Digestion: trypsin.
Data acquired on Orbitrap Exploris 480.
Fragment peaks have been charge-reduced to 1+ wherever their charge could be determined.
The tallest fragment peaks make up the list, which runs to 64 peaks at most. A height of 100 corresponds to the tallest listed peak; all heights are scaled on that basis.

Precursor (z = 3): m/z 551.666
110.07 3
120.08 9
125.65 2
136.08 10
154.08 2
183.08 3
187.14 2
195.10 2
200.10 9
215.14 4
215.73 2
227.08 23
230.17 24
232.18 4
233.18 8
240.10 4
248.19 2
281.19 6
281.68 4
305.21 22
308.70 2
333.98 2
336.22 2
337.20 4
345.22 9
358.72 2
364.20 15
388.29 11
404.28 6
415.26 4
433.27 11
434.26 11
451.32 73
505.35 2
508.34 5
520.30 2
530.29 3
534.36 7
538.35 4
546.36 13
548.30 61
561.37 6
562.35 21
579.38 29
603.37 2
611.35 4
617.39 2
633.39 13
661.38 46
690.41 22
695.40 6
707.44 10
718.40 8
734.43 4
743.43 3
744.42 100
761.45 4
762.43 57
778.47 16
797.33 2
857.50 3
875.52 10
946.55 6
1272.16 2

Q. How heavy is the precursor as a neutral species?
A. Subtract 1.00728 from the m/z and multiply the result by 3: 1651.976 Da.

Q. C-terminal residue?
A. Lysine [K].

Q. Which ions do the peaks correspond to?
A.
451.32 → y1
579.38 → y2
707.44 → y3
778.47 → y4
434.26 → b1
548.30 → b2
661.38 → b3
762.43 → b4
875.52 → b5
946.55 → b6
561.37 → y2-H2O
562.35 → y2-NH3
281.68 → y2-NH3++
690.41 → y3-NH3
761.45 → y4-NH3
530.29 → b2-H2O
744.42 → b4-H2O
857.50 → b5-H2O
520.30 → a2
633.39 → a3
187.14 → int. LT-CO
200.10 → int. AQ
215.14 → int. LT
305.21 → intact tag

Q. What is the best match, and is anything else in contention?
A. [TMTpro]-ENLTIAQQK[TMTpro]
Probability correct: 99%

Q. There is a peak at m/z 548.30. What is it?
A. m/z 548.30 is b2: the first 2 residues (EN), charge 1+.

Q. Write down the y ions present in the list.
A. y1, y2, y3 and y4.

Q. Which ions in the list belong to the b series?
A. b1, b2, b3, b4, b5 and b6.